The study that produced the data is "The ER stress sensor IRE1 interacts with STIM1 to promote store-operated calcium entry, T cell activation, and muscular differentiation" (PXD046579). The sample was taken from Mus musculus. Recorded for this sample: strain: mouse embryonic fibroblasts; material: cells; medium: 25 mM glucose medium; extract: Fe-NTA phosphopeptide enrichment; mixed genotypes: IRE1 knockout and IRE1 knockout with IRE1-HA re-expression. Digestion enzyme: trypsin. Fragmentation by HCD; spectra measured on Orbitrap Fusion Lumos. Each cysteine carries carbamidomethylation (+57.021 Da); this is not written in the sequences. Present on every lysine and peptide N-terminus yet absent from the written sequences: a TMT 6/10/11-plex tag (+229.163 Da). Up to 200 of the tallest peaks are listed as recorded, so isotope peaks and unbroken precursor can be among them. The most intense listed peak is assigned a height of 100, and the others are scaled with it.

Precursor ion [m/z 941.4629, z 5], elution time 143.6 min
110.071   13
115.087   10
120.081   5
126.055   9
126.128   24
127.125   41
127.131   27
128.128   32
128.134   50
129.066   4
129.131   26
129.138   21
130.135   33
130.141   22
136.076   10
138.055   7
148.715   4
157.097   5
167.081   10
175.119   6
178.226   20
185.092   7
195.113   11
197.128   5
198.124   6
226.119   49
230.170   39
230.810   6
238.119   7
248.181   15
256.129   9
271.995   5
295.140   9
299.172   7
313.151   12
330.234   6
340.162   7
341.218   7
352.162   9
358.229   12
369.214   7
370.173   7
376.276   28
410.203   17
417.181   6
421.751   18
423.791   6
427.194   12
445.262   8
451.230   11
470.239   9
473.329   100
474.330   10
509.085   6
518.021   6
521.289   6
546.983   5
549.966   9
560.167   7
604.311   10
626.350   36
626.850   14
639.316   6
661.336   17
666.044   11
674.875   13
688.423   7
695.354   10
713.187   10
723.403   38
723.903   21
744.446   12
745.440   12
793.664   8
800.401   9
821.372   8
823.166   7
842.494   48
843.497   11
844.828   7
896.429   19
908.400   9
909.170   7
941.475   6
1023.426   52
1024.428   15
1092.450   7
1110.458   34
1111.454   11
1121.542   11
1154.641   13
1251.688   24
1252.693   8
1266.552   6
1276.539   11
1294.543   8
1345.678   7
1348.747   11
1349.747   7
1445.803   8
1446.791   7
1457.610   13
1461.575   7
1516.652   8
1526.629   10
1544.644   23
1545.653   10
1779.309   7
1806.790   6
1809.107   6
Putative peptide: QSSECSDSPSYSPQPQPFPQNSPQPSALPPPPSQPGSQPK (90%)
Elemental formula: C199[13C]8H314N52[15N]2O69S; Monoisotopic mass: 4702.2651 Da; Precursor error: +2.8 ppm; Bond coverage: 19 of 39; Neutral mass: 4702.278 Da
Matched peaks:
- immonium F, 120.081
- tag reporter, 126.128
- tag reporter, 127.125
- tag reporter, 127.131
- tag reporter, 128.128
- tag reporter, 128.134
- tag reporter, 129.131
- tag reporter, 129.138
- tag reporter, 130.135
- tag reporter, 130.141
- immonium Y, 136.076
- SP-CO internal, 157.097
- SP-H2O internal, 167.081
- SP internal, 185.092
- PP internal, 195.113
- PQ-CO internal, 198.124
- PQ internal, 226.119
- tag ion, 230.170
- PSA-H2O internal, 238.119
- PSA internal, 256.129
- SPQ-H2O internal, 295.140
- SPQ internal, 313.151
- a1, 330.234
- PQN internal, 340.162
- b1, 358.229
- PSAL internal, 369.214
- SQPG internal, 370.173
- y1, 376.276
- SPQP internal, 410.203
- y6++, 421.751
- PQNS internal, 427.194
- b2, 445.262
- PQPQ internal, 451.230
- PQPF internal, 470.239
- y2, 473.329
- y2 13C, 474.330
- PPPPSQ internal, 604.311
- y10++, 626.350
- y10++ 13C, 626.850
- b4, 661.336
- y11++, 674.875
- y4, 688.423
- PQPQPF internal, 695.354
- y12++, 723.403
- y12++ 13C, 723.903
- y5, 745.440
- b5, 821.372
- y6, 842.494
- y6 13C, 843.497
- b6, 908.400
- b7, 1023.426
- b7 13C, 1024.428
- b8-H2O, 1092.450
- b8, 1110.458
- b8 13C, 1111.454
- y9, 1154.641
- y10, 1251.688
- y10 13C, 1252.693
- a10, 1266.552
- b10-H2O, 1276.539
- b10, 1294.543
- y11, 1348.747
- y11 13C, 1349.747
- y12, 1445.803
- b11, 1457.610
- a12, 1516.652
- b12-H2O, 1526.629
- b12, 1544.644
- b12 13C, 1545.653